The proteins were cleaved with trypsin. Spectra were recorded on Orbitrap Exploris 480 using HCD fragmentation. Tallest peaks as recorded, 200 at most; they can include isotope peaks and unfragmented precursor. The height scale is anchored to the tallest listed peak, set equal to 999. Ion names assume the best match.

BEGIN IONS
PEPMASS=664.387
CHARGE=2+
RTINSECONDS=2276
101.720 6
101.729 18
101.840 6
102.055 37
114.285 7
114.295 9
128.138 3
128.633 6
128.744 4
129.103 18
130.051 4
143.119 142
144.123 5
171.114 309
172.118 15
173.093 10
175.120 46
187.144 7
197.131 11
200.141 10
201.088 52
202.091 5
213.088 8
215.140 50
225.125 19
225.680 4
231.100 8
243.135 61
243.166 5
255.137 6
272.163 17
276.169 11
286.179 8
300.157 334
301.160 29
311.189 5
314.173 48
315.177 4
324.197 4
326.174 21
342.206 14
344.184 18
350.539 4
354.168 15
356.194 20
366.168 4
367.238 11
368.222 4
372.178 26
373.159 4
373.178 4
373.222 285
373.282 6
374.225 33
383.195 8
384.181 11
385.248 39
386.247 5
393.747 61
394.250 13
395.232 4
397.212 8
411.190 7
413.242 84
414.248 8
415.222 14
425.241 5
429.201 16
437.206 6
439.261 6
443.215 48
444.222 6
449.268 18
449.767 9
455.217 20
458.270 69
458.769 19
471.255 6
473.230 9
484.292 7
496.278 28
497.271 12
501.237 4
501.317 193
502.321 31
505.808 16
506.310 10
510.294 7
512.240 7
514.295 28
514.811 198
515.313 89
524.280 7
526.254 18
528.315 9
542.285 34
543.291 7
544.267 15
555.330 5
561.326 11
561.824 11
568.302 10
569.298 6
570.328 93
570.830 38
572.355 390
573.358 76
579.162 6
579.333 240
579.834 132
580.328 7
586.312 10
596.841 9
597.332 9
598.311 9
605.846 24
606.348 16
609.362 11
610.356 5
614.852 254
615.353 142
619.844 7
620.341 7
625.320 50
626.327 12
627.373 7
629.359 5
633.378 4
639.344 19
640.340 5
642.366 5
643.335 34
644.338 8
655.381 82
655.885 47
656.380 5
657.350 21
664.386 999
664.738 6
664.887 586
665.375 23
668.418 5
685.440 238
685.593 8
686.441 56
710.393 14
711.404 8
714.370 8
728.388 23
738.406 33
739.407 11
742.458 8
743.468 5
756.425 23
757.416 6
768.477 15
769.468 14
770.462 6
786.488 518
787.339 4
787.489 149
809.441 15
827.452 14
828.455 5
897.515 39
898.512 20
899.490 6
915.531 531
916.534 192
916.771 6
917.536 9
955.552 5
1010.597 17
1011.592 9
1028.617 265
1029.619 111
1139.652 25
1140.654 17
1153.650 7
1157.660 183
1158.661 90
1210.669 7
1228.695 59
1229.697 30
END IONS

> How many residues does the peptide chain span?
12 residues.

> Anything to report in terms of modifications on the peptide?
No modification to report.

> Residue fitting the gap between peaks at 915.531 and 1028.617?
Peak-to-peak difference 113.086; matches leucine or isoleucine (L/I), residue mass 113.084.

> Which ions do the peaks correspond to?
102.055: imm E, 143.119: a2, 144.123: a2 13C, 171.114: b2, 172.118: b2 13C, 173.093: int AE-28, 175.120: y1, 187.144: int TL-28, 197.131: int TL-18, 200.141: int AK, 201.088: int AE, 202.091: int AE 13C, 213.088: int ET-18, 215.140: int TL, 225.125: int EL-18, 231.100: int ET, 243.135: int EL, 272.163: a3, 276.169: y2, 286.179: int TLA, 300.157: b3, 301.160: b3 13C, 314.173: int AEL, 315.177: int AEL 13C, 326.174: int LET-18, 344.184: int LET, 354.168: int ELE-18, 356.194: y3-17, 372.178: int ELE, 373.178: int ELE 13C, 373.222: y3, 374.225: y3 13C, 385.248: a4, 393.747: y7^2, 394.250: y7^2 13C, 395.232: b4-18, 413.242: b4, 414.248: b4 13C, 415.222: int ETLA, 443.215: int AELE, 444.222: int AELE 13C, 449.268: y8-18^2, 449.767: y8-18^2 13C, 458.270: y8^2, 458.769: y8^2 13C, 473.230: int ELET, 484.292: y4-17, 501.317: y4, 502.321: y4 13C, 505.808: y9-18^2, 506.310: y9-18^2 13C, 514.811: y9^2, 515.313: y9^2 13C, 524.280: b5-18, 542.285: b5, 543.291: b5 13C, 555.330: y5-17, 570.328: y10-18^2, 570.830: y10-18^2 13C, 572.355: y5, 573.358: y5 13C, 579.333: y10^2, 579.834: y10^2 13C, 605.846: y11-18^2, 606.348: y11-18^2 13C, 614.852: y11^2, 615.353: y11^2 13C, 625.320: b6-18, 626.327: b6-18 13C, 643.335: b6, 644.338: b6 13C, 655.381: parent-18^2, 655.885: parent-18^2 13C, 664.386: parent^2, 664.887: parent^2 13C, 668.418: y6-17, 685.440: y6, 686.441: y6 13C, 738.406: b7-18, 739.407: b7-18 13C, 756.425: b7, 768.477: y7-18, 769.468: y7-17, 786.488: y7, 787.489: y7 13C, 809.441: b8-18, 827.452: b8, 828.455: b8 13C, 897.515: y8-18, 898.512: y8-18 13C, 915.531: y8, 916.534: y8 13C, 917.536: y8 13C2, 955.552: b9, 1010.597: y9-18, 1011.592: y9-18 13C, 1028.617: y9, 1029.619: y9 13C, 1139.652: y10-18, 1140.654: y10-18 13C, 1153.650: b11, 1157.660: y10, 1158.661: y10 13C, 1228.695: y11, 1229.697: y11 13C

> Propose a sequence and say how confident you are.
VAELETLAKPTR
Confidence: 0.99

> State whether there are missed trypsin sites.
No, none.

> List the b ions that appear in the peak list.
b2, b3, b4, b5, b6, b7, b8, b9 and b11.